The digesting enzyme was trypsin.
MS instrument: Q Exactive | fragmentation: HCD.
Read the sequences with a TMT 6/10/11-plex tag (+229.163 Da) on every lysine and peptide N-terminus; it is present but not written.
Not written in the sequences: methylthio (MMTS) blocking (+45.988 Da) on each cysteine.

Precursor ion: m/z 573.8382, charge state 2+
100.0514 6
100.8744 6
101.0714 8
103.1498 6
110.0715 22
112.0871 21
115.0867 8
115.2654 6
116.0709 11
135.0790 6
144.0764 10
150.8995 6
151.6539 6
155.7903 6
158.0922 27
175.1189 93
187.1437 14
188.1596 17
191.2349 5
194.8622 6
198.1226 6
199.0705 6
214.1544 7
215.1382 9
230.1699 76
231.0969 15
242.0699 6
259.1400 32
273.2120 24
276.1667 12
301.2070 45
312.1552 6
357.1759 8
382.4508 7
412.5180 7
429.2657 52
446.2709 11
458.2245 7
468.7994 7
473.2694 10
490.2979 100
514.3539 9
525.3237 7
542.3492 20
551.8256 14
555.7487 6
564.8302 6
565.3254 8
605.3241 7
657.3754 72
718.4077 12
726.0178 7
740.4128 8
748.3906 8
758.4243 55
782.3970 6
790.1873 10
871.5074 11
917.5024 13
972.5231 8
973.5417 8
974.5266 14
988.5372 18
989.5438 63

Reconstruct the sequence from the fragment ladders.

Precursor neutral mass is 1145.662 Da (m/z 573.8382, charge state 2+).

Beginning at water plus a proton (19.018), read the y ions from the C-terminus:
y1 175.1189: +156.1011 = R
y2 276.1667: +101.0478 = T
y4 490.2979: +214.1312 = a gap that could be L/I + T
y5 605.3241: +115.0262 = D
y6 718.4077: +113.0836 = L/I
The last y ion falls 428.26 short of MH+, which corresponds to a gap that could be A + Q, after taking off the terminal +229.16

b series, read from the N-terminus, starting from a proton (1.007):
b1 301.2070: +300.1997 = A with the terminal +229.16
b2 429.2657: +128.0587 = Q
b3 542.3492: +113.0835 = L/I
b4 657.3754: +115.0262 = D
b5 758.4243: +101.0489 = T
b6 871.5074: +113.0831 = L/I
What remains between the final b ion and the whole peptide (MH+, less water)? 257.15 = a gap that could be R + T

AQIDTLTR is the matched peptide, and its calculated mass is 1145.661 Da. The ladders do not distinguish L from I.

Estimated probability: 0.99
Matched peaks: 490.30 y4 | 175.12 y1 | 230.17 tag ion | 657.38 b4 | 758.42 b5 | 429.27 b2 | 301.21 b1 | 259.14 y2-NH3 | 158.09 y1-NH3 | 273.21 a1 | 112.09 immonium R-NH3 | 542.35 b3 | 187.14 int(TL-CO) | 718.41 y6 | 276.17 y2 | 871.51 b6 | 473.27 y4-NH3 | 514.35 a3 | 215.14 int(TL) | 740.41 b5-H2O | 565.33 parent-NH3^2 | 357.18 int(QID) | 101.07 immonium Q | 525.32 b3-NH3 | 605.32 y5 | 458.22 int(QIDT) | 564.83 parent-H2O^2